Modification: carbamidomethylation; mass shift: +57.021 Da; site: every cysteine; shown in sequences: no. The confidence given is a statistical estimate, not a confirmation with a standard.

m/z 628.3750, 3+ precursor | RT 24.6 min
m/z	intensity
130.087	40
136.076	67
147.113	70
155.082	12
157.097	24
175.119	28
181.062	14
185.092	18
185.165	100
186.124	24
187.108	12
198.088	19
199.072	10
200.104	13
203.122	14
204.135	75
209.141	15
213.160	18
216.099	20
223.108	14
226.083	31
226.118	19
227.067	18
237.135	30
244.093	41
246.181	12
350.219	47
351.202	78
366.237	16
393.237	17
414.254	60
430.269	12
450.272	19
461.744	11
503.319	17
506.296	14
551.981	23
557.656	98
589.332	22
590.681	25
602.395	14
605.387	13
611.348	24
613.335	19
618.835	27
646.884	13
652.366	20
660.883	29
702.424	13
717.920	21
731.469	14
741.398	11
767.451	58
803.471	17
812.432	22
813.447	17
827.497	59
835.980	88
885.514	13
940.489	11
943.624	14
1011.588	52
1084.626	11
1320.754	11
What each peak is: 147.113 (y1), 204.135 (y2), 351.202 (y3), 450.272 (y4), 613.335 (y5), 741.398 (y6), 812.432 (y7), 940.489 (y8), 717.920 (y12(2+)), 767.451 (y13(2+)), 835.980 (y14(2+)), 557.656 (y14(3+)), 885.514 (y15(2+)), 590.681 (y15(3+)), 213.160 (b2), 350.219 (b3), 605.387 (b5), 943.624 (b8), 130.087 (y1-NH3), 186.124 (y2-H2O), 187.108 (y2-NH3), 185.165 (a2), 200.104 (internal QA), 209.141 (internal VH-CO), 237.135 (internal VH), 393.237 (internal HVR), 136.076 (imm Y)
Best hit: IVHVRPLKQAQYVFGK
Confidence: high
PTMs: none
Formula: C89H143N25O20
Mass error: +4.8 ppm
Bond coverage: 13 of 15
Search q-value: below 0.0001
From protein: Vitellogenin A (VgA, A0A1L5LBJ0)
Observed mass: 1882.103 Da
Order not fixed by the main ion series: P6-K8

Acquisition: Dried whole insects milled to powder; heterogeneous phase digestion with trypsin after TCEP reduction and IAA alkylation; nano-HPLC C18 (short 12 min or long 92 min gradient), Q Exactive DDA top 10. The sample: material: dried whole insect powder. Protein digestion was performed with trypsin. Spectra from Q Exactive HF.